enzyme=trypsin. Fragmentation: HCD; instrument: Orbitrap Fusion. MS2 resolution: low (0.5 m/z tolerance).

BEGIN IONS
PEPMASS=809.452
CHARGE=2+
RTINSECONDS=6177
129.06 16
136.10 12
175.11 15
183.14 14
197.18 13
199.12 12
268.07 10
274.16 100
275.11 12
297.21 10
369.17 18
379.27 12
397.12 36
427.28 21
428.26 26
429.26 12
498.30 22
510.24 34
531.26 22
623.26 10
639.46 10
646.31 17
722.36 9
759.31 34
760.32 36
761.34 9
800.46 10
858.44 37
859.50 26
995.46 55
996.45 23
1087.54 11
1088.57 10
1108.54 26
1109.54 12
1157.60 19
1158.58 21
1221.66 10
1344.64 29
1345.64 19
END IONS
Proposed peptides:
1. [Gln->pyro-Glu]-QATLLLHVIDAADVR (firm)
Molecular formula: C72H120N20O22 | Monoisotopic mass: 1616.8886 Da | Backbone bonds with an ion: 11 of 14 | Residues whose order the peaks leave open: Q1-A2, T3-L4, A12-D13
Peak annotations: y1 (175.11), b2 (183.14), y2 (274.16), a4 (369.17), b4-H2O (379.27), b4 (397.12), y9^2 (498.30), b5 (510.24), y5 (531.26), b6 (623.26), y6 (646.31), b14^2 (722.36), y7 (759.31), b7 (760.32), b7 iso1 (761.34), p-H2O^2 (800.46), y8 (858.44), b8 (859.50), y9 (995.46), y9 iso1 (996.45), b10 (1087.54), y10 (1108.54), y10 iso1 (1109.54), b11 (1158.58), y11 (1221.66), b13 (1344.64), b13 iso1 (1345.64)